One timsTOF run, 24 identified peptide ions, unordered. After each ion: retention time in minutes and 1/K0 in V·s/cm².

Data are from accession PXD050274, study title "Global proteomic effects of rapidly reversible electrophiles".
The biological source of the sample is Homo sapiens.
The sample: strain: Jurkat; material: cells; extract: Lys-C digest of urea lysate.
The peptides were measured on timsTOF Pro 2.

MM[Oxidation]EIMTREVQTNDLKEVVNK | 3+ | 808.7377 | 29.1 min | 0.997
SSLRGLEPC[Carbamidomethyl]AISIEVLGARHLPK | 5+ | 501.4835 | 36.5 min | 0.788
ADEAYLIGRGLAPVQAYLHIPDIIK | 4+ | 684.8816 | 47.7 min | 0.952
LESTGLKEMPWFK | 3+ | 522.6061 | 36.7 min | 0.750
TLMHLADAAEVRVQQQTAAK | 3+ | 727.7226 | 30.2 min | 0.986
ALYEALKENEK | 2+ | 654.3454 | 23.8 min | 0.941
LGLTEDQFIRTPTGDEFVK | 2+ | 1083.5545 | 36.8 min | 1.205
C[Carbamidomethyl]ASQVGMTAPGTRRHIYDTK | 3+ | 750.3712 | 19.7 min | 0.902
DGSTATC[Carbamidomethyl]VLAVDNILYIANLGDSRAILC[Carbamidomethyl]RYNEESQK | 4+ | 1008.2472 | 50.0 min | 1.107
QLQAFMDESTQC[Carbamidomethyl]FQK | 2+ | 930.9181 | 33.6 min | 1.084
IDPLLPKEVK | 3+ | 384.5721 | 27.7 min | 0.748
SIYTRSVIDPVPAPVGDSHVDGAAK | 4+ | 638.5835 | 30.2 min | 0.916
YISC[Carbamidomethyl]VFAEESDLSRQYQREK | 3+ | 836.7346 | 31.8 min | 1.016
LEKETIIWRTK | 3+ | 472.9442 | 24.6 min | 0.754
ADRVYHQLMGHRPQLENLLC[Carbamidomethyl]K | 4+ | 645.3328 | 29.9 min | 0.898
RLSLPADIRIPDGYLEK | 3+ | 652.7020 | 37.3 min | 0.941
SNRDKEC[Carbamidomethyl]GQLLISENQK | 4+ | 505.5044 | 21.0 min | 0.782
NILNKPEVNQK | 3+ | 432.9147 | 20.0 min | 0.756
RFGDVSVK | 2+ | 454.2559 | 20.4 min | 0.808
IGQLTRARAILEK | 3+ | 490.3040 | 24.7 min | 0.788
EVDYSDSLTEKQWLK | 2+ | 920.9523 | 32.7 min | 1.102
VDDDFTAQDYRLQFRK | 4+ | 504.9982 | 29.8 min | 0.771
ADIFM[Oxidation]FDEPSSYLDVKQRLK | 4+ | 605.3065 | 38.4 min | 0.837
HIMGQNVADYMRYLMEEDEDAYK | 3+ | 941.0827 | 43.2 min | 1.010